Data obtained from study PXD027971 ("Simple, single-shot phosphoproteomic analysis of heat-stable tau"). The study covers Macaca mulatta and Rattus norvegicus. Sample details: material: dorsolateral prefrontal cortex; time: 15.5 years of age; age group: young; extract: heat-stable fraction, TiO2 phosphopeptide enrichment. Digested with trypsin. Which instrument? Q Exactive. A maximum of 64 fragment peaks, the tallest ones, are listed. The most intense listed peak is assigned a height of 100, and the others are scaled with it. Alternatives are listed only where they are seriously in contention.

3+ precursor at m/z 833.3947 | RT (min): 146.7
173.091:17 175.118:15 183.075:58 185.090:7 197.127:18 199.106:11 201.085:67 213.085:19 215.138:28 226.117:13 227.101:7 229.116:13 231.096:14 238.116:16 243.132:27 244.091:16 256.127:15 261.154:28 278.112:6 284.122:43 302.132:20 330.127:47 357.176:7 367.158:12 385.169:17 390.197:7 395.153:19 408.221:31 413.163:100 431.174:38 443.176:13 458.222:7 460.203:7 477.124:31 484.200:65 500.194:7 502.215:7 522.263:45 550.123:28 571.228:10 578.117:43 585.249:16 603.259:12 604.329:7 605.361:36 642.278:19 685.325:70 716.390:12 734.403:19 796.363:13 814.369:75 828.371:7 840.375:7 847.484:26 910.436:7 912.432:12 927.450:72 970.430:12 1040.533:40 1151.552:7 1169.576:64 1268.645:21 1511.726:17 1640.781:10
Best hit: (ac)-SAETATGPTEDQVEILEYNFNK, probability 0.99
Mass error: +5.1 ppm
Matched intensity: 73%
Bonds covered: 16 of 21
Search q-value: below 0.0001
Protein match: Homeodomain-only protein (HOPX, F7EU10)
Observed mass: 2497.162 Da
Residues whose order the peaks leave open: S1-A2, G7-T9, D11-Q12, N21-K22
Peaks accounted for: 261.154: y2 | 408.221: y3 | 522.263: y4 | 685.325: y5 | 814.369: y6 | 927.450: y7 | 1040.533: y8 | 1169.576: y9 | 1268.645: y10 | 1511.726: y12 | 1640.781: y13 | 201.085: b2 | 330.127: b3 | 431.174: b4 | 502.215: b5 | 603.259: b6 | 796.363: y6-H2O | 183.075: b2-H2O | 413.163: b4-H2O | 484.200: b5-H2O | 585.249: b6-H2O | 840.375: b9-H2O | 173.091: a2 | 302.132: a3 | 199.106: PT internal | 213.085: ET-H2O internal | 215.138: EI-CO internal | 229.116: VE internal | 231.096: ET internal | 238.116: TGP-H2O internal | 243.132: EI internal | 244.091: DQ internal | 256.127: TGP internal | 278.112: YN internal | 357.176: QVE internal | 385.169: GPTE internal | 443.176: PTED internal | 571.228: PTEDQ internal